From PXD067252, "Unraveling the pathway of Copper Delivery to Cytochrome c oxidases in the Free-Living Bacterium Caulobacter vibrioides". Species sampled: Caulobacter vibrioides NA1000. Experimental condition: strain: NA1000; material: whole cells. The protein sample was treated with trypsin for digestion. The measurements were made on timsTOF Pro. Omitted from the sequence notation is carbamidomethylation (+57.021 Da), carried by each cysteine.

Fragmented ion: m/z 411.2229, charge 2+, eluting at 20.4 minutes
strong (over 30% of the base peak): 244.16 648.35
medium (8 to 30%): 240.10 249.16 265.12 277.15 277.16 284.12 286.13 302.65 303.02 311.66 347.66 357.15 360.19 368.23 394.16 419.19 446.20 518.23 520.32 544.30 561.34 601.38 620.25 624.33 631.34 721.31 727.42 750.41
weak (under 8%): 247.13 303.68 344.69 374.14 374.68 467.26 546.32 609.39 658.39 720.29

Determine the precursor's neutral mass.
820.431 Da, the result of (m/z minus 1.00728) times 2.

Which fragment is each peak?
244.16 y2, 284.12 b3-H2O, 394.16 internal TEY, 520.32 y4, 631.34 y5-H2O, 750.41 y6

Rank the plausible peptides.
ATEYIPK (high, 95%)

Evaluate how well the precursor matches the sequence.
Using the theoretical m/z of 411.2238, one obtains an error of -2.2 ppm.

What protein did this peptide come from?
Immunity protein CdzI (cdzI, A0A0H3IZB7), residues 89 to 95.

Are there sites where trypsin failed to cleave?
No.